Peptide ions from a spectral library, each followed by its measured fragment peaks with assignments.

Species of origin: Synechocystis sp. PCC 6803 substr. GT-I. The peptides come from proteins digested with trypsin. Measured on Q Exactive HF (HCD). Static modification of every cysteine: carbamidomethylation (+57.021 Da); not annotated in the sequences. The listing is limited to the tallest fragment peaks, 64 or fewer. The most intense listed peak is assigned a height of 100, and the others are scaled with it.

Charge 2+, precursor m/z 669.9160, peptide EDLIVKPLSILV
118.087[22](y1)  129.102[13]
157.134[25]  175.119[7]
183.149[6]  185.129[18]
185.165[9]  199.072[6]
199.181[13](internal LI-CO)  201.124[6](internal LS)
217.082[7](a2)  227.066[16](b2-H2O)
227.175[11](internal LI)  228.170[11](internal VK)
231.170[100](y2)  233.129[17]
245.077[67](b2)  261.124[12]
298.176[8](internal PLS)  303.178[11]
312.156[8]  340.151[16](b3-H2O)
342.203[6](internal DLI)  358.161[72](b3)
393.250[19]  408.260[10]
411.260[20](internal PLSI)  425.240[14]
426.271[23](internal KPLS)  443.252[8](a4)
453.235[21](b4-H2O)  457.229[9]
471.245[33](b4)  474.242[8]
521.345[20]  524.346[12](internal PLSIL)
525.341[16]  533.268[12]
539.356[67]  552.303[14](b5-H2O)
567.351[9]  570.314[24](b5)
587.327[8]  620.414[7]
638.424[34]  641.424[18](y6)
646.352[19]  652.440[19]
658.363[13]  751.508[26](y7-H2O)
757.434[7]  769.519[19](y7)
809.416[14]  864.591[11]
868.588[25](y8)  889.442[16]
906.469[91]  959.557[10]
977.568[29](b9-H2O)  981.671[10](y9)
995.577[31](b9)  1005.535[6]
1090.652[18](b10-H2O)  1108.662[39](b10)
Probability correct: 99%

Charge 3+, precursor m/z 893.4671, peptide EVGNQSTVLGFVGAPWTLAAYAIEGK
201.124[8](a2)  204.135[13](y2)
229.118[4](b2)  256.144[23](internal PW-CO)
284.139[33](internal PW)  304.165[5](internal GFV)
315.166[10](y3-H2O)  333.176[16](y3)
367.176[19](internal PWT-H2O)  377.182[5](internal AAYA)
385.187[18](internal PWT)  446.261[12](y4)
464.740[4]  480.261[7]
493.251[10]  498.272[6](internal PWTL)
510.231[15](b5-H2O)  517.298[14](y5)
528.241[7](b5)  566.786[8]
569.308[8](internal PWTLA)  640.346[9](internal PWTLAA)
644.830[4]  651.350[17](y12-H2O++)
660.354[37](y12++)  680.299[4]
680.360[25](y6)  751.399[30](y7)
779.368[14]  780.361[8]
797.378[10](b8-H2O)  798.367[7](b8-NH3)
803.410[7]  815.388[13](b8)
822.436[46](y8)  872.047[8]
872.297[11]  872.546[11]
874.447[11]  890.146[5]
890.558[4]  910.465[7](b9-H2O)
911.457[7]  928.475[10](b9)
935.520[29](y9)  967.486[12](b10-H2O)
968.476[11](b10-NH3)  985.496[34](b10)
987.521[7]  1036.568[51](y10)
1097.530[5]  1114.554[9](b11-H2O)
1115.545[11](b11-NH3)  1116.565[7]
1132.564[21](b11)  1222.648[19](y11)
1231.637[4](b12)  1301.690[5](y12-H2O)
1319.701[100](y12)  1341.681[5](b14-H2O)
1342.675[6](b14-NH3)  1359.693[11](b14)
1390.738[5](y13)  1447.759[28](y14)
Probability correct: 99%